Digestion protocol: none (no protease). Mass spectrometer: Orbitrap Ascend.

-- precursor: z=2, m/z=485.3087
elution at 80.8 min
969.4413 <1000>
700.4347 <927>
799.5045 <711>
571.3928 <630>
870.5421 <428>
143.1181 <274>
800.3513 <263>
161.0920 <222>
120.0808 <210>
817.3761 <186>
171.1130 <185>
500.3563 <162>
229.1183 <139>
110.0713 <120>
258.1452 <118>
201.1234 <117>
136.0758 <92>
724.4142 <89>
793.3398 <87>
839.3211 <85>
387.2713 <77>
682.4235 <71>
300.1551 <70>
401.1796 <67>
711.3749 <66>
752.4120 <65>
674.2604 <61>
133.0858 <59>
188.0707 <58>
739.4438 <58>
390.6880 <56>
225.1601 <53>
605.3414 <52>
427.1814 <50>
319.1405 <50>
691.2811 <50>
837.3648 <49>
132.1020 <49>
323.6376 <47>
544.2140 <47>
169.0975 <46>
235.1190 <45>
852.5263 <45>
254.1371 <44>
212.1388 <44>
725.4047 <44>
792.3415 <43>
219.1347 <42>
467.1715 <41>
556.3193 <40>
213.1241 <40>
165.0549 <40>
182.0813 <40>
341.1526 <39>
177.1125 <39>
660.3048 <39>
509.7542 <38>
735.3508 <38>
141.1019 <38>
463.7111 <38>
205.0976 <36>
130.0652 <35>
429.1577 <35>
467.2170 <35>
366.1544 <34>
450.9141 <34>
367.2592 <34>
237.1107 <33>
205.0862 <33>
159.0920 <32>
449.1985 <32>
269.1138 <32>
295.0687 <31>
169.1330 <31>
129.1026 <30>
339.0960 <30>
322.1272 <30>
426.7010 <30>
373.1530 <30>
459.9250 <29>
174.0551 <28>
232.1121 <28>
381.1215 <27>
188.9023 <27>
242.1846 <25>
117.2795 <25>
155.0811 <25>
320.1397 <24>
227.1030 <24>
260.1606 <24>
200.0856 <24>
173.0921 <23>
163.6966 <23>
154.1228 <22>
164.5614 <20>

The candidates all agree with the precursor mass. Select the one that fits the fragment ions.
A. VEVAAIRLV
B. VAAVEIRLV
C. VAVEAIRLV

C, peptide VAVEAIRLV. Series b and y, matched ions: 7 for A, 7 for B and 9 for C.

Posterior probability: 99%
Fragment annotation:
* 143.1181 = a2
* 171.1130 = b2
* 242.1846 = a3
* 300.1551 = internal AVE
* 387.2713 = y3
* 500.3563 = y4
* 571.3928 = y5
* 682.4235 = y6-H2O
* 700.4347 = y6
* 739.4438 = b7
* 799.5045 = y7
* 852.5263 = b8
* 870.5421 = y8